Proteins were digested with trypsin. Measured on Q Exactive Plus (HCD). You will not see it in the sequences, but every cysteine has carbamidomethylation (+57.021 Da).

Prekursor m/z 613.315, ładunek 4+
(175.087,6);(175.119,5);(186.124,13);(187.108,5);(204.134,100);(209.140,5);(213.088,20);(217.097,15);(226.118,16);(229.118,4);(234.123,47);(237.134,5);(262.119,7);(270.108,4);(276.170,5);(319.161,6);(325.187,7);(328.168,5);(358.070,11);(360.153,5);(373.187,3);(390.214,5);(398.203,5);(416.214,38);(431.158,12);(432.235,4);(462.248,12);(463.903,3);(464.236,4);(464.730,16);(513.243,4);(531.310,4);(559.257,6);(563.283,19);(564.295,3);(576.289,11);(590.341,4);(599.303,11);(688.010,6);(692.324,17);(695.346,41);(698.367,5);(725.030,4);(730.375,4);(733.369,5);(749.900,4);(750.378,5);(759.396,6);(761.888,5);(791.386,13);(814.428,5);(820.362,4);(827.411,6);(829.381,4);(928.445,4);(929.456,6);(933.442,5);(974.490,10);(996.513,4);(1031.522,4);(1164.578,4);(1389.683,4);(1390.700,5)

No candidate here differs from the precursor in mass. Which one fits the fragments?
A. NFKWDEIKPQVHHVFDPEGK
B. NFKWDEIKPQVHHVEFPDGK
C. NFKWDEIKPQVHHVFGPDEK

Candidate B. Matched b and y fragment ions: 17 for A, 20 for B and 16 for C.

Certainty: near certain, 99%
Labelled peaks: 186.124 y2-H2O | 187.108 y2-NH3 | 204.134 y2 | 209.140 int. VH-CO | 213.088 int. PD | 226.118 int. PQ | 229.118 int. VE | 234.123 a2 | 237.134 int. VH | 262.119 b2 | 270.108 int. PDG | 276.170 int. FK | 319.161 y3 | 325.187 int. PQV | 360.153 int. FPD | 373.187 b3-NH3 | 390.214 b3 | 398.203 y4-H2O | 416.214 y4 | 431.158 int. WDE | 462.248 int. FKW | 463.903 y12+++ | 464.236 y12+++ 13C | 464.730 y8++ | 513.243 int. HVEF | 559.257 b4-NH3 | 563.283 y5 | 576.289 b4 | 599.303 int. PQVHH | 692.324 y6 | 695.346 y12++ | 730.375 y18+++ | 759.396 y13++ | 761.888 b12++ | 791.386 y7 | 820.362 b6 | 928.445 y8 | 929.456 y16-NH3++ | 933.442 b7 | 1164.578 y10 | 1389.683 y12